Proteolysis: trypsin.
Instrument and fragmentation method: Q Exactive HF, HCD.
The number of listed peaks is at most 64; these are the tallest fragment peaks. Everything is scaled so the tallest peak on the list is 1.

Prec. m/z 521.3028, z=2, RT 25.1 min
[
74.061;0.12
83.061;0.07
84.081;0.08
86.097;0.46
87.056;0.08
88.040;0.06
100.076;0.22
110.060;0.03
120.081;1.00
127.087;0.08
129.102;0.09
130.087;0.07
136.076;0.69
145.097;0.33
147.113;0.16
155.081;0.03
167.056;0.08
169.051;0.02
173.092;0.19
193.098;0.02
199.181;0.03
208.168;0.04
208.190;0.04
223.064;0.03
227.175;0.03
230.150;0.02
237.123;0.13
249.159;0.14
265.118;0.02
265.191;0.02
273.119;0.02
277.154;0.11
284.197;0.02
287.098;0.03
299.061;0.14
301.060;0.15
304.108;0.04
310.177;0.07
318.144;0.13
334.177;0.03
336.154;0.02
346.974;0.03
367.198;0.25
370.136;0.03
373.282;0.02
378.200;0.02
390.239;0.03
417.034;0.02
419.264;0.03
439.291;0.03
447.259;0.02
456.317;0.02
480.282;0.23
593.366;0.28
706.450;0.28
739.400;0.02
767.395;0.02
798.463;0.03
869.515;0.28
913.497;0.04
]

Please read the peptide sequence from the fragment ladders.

The precursor is at m/z 521.3028, its charge is 2+, and its neutral mass is 1040.591 Da.

The y ladder begins at 19.018 (water plus a proton) and is read from the C-terminus:
y1 147.113: +128.095 = K
y2 310.177: +163.064 = Y
y3 367.198: +57.021 = G
y4 480.282: +113.084 = L/I
y5 593.366: +113.084 = L/I
y6 706.450: +113.084 = L/I
y7 869.515: +163.065 = Y
Spacing between the final y ion and MH+: 172.08 = a gap that may be A + T (this step gives no order)

b ions, from the N-terminus, starting at a proton (1.007):
b2 173.092: +172.085 = a gap that may be A + T (this step gives no order)
b3 336.154: +163.062 = Y

Sequence with mass gaps: [172.085 Da]YLLLGYK. Each L may be isoleucine.

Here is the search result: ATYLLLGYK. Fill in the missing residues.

172.085 Da is AT, whose residues add up to 172.085.
Calculated mass 1040.591 Da; observed 1040.591 Da.

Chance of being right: 99%
Annotation: {"147.113": "y1", "310.177": "y2", "367.198": "y3", "480.282": "y4", "593.366": "y5", "706.450": "y6", "869.515": "y7", "173.092": "b2", "336.154": "b3", "129.102": "y1-H2O", "130.087": "y1-NH3", "155.081": "b2-H2O", "318.144": "b3-H2O", "145.097": "a2", "199.181": "int(LL-CO)", "227.175": "int(LL)", "237.123": "int(TY-CO)", "249.159": "int(YL-CO)", "265.118": "int(TY)", "277.154": "int(YL)", "284.197": "int(LLG)", "334.177": "int(LGY)", "378.200": "int(TYL)", "390.239": "int(YLL)", "447.259": "int(LLGY)", "74.061": "imm T", "84.081": "imm K-NH3", "86.097": "imm L/I", "136.076": "imm Y"}